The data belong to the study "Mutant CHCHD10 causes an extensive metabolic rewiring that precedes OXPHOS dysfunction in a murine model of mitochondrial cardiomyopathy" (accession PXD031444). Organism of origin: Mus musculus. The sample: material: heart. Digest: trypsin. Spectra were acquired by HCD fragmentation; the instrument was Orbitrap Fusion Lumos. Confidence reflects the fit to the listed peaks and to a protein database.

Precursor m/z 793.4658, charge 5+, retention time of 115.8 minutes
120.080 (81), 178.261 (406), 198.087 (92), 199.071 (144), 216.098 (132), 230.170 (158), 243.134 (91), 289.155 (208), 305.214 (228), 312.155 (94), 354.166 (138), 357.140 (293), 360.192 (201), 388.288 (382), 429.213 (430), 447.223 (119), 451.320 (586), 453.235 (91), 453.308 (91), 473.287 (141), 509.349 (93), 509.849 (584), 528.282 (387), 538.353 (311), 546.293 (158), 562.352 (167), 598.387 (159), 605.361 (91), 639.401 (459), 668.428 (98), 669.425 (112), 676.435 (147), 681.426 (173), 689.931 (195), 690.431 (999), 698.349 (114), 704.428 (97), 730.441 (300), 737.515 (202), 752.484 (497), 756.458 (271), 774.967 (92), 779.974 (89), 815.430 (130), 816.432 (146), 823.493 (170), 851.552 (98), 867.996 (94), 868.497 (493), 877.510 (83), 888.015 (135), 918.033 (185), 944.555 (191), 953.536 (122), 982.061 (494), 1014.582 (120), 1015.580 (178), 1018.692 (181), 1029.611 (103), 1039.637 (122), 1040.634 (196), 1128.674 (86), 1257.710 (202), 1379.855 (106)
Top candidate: [+304.2071]-K[+304.2071]PALPYTPGSDVAGIIESVGDK[+304.2071]VSAFK[+304.2071]
P(correct): 0.99
Alternative assignments: none close
PTMs: a TMTpro tag on the N-terminus, a TMTpro tag on K1, a TMTpro tag on K22 and a TMTpro tag on K27
Chemical formula: C157[13C]28H300N34[15N]8O51
Theoretical neutral mass: 3962.2875 Da
Protein: Quinone oxidoreductase (Cryz, P47199)
Residues whose order the peaks leave open: P2-A3, P5-T7, P8-D11, G20-V23
Explained peaks: [(120.08, "imm F"), (243.13, "internal IE"), (305.21, "tag ion"), (357.14, "internal PGSD"), (451.32, "y1"), (453.31, "b3++"), (509.85, "b4++"), (598.39, "y2"), (605.36, "internal GDK[+304.2071]"), (669.43, "y3"), (681.43, "b7-H2O++"), (690.43, "b7++"), (704.43, "internal VGDK[+304.2071]"), (730.44, "y8++"), (737.52, "b1"), (756.46, "y4"), (779.97, "y9++"), (823.49, "y10++"), (868.50, "b11++"), (888.02, "y11++"), (918.03, "b12++"), (944.56, "y12++"), (982.06, "b14++"), (1018.69, "b4"), (1029.61, "y14++"), (1379.86, "b7")]